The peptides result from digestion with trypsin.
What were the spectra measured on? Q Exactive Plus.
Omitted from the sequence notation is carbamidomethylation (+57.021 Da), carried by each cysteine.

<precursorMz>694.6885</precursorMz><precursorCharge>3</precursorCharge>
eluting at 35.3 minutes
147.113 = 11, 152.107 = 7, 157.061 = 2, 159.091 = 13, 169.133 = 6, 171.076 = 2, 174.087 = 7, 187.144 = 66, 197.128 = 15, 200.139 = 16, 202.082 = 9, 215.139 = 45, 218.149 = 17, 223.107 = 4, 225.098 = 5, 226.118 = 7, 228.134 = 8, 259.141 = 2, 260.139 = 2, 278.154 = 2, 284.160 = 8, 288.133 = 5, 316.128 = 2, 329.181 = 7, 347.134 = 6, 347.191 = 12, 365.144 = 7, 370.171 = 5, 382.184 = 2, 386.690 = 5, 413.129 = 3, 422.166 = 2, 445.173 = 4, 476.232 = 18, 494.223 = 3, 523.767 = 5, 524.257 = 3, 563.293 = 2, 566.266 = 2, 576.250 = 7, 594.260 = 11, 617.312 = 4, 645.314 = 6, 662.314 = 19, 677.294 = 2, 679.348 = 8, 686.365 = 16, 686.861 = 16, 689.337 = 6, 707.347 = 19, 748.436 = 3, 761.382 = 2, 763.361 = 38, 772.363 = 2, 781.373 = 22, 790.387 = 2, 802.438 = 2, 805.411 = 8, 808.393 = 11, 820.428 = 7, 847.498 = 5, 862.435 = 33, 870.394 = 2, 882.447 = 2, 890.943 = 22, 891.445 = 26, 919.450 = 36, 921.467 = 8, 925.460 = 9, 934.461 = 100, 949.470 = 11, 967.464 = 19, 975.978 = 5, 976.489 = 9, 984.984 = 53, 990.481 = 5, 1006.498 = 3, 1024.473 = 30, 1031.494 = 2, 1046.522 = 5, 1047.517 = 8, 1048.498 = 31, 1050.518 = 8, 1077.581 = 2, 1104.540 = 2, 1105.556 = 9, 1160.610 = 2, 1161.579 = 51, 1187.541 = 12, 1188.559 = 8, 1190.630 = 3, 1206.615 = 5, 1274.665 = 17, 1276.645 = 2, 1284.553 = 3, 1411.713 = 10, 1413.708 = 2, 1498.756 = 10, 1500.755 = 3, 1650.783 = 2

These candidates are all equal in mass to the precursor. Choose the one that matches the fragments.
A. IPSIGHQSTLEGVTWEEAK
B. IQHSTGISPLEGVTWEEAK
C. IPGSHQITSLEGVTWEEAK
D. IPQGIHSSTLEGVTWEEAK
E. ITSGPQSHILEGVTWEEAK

E = ITSGPQSHILEGVTWEEAK. The number of matched b and y ions is 14 for A, 13 for B, 13 for C, 14 for D and 19 for E.

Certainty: 99%
Fragment ions: 147.11 -> y1, 159.09 -> Imm-W, 187.14 -> a2, 197.13 -> b2-H2O, 200.14 -> y2-H2O, 215.14 -> b2, 218.15 -> y2, 225.10 -> SH internal, 226.12 -> PQ internal, 260.14 -> TW-CO internal, 284.16 -> b3-H2O, 288.13 -> TW internal, 316.13 -> WE internal, 329.18 -> y3-H2O, 347.19 -> y3, 370.17 -> SGPQ internal, 382.18 -> y6++, 445.17 -> WEE internal, 476.23 -> y4, 563.29 -> PQSHI internal, 662.31 -> y5, 763.36 -> y6, 790.39 -> b8-H2O, 808.39 -> b8, 862.44 -> y7, 890.94 -> y16++, 891.45 -> y16++ M+1, 919.45 -> y8, 925.46 -> y17-H2O++, 934.46 -> y17++, 975.98 -> y18-H2O++, 984.98 -> y18++, 1048.50 -> y9, 1161.58 -> y10, 1274.67 -> y11, 1411.71 -> y12, 1498.76 -> y13